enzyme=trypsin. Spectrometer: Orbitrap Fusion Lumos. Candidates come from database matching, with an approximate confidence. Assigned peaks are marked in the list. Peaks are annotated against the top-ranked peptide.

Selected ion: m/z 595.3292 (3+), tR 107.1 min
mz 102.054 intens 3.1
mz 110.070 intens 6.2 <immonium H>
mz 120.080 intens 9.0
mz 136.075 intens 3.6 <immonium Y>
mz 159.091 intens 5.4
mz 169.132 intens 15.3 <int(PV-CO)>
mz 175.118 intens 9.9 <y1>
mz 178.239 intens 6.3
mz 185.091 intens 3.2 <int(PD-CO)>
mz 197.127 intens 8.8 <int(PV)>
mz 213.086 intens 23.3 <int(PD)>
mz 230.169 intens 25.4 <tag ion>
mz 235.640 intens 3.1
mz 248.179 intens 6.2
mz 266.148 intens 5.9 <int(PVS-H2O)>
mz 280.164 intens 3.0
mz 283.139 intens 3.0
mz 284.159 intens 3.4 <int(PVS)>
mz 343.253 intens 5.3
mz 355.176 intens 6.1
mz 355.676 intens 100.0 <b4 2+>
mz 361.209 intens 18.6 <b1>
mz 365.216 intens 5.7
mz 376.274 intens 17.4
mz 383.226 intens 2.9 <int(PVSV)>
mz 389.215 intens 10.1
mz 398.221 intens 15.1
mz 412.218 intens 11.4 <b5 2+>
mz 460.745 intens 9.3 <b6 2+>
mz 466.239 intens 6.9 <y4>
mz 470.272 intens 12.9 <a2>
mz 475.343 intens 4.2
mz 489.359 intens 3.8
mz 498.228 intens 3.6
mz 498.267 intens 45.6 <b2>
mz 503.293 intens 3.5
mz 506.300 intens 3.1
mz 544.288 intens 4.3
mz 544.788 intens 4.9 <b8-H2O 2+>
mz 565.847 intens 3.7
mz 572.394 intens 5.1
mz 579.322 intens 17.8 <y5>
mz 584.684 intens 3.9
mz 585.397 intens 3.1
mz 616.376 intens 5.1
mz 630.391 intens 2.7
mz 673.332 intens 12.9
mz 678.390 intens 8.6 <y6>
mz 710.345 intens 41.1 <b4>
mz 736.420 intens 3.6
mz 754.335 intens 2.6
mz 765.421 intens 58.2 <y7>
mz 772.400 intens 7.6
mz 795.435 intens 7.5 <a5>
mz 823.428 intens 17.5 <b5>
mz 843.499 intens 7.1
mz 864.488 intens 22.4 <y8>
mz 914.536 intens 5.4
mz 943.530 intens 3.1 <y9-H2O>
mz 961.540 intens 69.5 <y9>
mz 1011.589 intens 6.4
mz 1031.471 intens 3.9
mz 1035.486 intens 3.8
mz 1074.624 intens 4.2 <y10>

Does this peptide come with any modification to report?
Yes, modified as follows: a TMT 6/10/11-plex tag on the N-terminus.

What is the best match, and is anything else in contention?
(+229.16)-MHPDIPVSVIYGAR - 0.99